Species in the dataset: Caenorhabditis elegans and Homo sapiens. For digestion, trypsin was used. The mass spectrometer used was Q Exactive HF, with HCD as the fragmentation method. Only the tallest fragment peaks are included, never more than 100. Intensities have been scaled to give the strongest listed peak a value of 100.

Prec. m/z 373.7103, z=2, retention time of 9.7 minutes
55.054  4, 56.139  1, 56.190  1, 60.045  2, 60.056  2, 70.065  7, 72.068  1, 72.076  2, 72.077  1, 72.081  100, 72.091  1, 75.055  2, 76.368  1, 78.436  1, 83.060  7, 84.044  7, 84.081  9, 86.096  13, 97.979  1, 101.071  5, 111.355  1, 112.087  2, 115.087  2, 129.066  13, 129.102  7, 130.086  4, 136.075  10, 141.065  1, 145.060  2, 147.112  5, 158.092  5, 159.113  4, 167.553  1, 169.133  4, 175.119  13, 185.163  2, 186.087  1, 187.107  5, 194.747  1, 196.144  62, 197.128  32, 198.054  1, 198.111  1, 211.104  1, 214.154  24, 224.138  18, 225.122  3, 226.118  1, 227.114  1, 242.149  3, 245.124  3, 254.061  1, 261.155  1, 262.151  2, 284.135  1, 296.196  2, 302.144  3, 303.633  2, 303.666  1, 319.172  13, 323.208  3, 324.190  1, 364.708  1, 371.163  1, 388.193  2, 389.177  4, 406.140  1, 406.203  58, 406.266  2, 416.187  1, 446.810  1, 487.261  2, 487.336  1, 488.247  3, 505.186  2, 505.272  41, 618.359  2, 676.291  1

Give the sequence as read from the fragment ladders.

Precursor m/z 373.7103 at 2+ works out to 745.406 Da neutral mass.

y ladder from the C-terminus, baseline water + proton = 19.018:
y1 175.119: +156.101 = R
y2 262.151: +87.032 = S
y3 319.172: +57.021 = G
y4 406.203: +87.031 = S
y5 505.272: +99.069 = V
y6 618.359: +113.087 = L/I
Going from the last y ion to the whole peptide (MH+): 128.05 = Q

The peptide matched here is QIVSGSR; its mass is calculated as 745.408 Da. The mass differences alone cannot distinguish L from I.

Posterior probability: 99%
Fragment annotation:
S immonium	60.045
V immonium	72.081
Q-NH3 immonium	84.044
L/I immonium	86.096
a1	101.071
R-NH3 immonium	112.087
internal SG	145.060
y1-NH3	158.092
internal VS-CO	159.113
y1	175.119
internal VS	187.107
a2	214.154
b2-H2O	224.138
b2-NH3	225.122
b2	242.149
y2-NH3	245.124
y2	262.151
y3-NH3	302.144
y3	319.172
b3-H2O	323.208
b3-NH3	324.190
prec-H2O^2	364.708
y4-H2O	388.193
y4-NH3	389.177
y4	406.203
y5-H2O	487.261
y5-NH3	488.247
y5	505.272
y6	618.359